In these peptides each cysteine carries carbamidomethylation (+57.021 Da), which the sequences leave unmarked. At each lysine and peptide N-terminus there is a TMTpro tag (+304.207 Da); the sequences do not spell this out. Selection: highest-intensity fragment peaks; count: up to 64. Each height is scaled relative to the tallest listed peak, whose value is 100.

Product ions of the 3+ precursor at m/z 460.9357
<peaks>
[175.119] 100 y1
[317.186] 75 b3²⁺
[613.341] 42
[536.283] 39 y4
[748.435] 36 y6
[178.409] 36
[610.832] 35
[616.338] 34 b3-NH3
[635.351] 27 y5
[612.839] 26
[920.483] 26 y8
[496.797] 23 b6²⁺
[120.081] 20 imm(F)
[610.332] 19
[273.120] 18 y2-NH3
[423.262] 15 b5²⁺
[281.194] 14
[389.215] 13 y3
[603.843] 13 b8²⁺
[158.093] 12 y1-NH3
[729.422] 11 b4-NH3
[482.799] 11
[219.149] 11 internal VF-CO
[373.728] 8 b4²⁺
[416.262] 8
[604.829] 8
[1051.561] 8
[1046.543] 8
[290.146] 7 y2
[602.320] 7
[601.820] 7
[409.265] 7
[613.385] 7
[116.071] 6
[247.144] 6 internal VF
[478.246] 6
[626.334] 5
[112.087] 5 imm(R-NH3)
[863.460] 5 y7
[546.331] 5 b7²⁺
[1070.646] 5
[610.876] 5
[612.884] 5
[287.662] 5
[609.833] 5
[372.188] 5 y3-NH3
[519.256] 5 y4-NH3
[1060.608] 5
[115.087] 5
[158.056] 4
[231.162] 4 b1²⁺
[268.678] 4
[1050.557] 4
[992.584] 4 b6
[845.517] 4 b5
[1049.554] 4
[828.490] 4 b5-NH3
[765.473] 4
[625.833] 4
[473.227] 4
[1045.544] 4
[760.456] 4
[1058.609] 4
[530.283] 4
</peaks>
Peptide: RGDIVFVDR
Chance of being right: 0.99
Alternatives: none
Formula: C55[13C]7H102N16[15N]2O17
Matched intensity: 61%
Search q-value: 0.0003
Order taken from the database: none

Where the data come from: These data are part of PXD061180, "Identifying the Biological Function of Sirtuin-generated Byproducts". Derived from Homo sapiens. Experimental condition: strain: HCT116; material: cell lysate; extract: soluble fraction after 48-58 °C heat gradient; multiplexed treatments: water control, O-acetyl-ADP-ribose, ADP-ribose, nicotinamide, NAD, AMP (1 mM each). Proteolysis: trypsin. Acquisition: HCD on Orbitrap Fusion Lumos.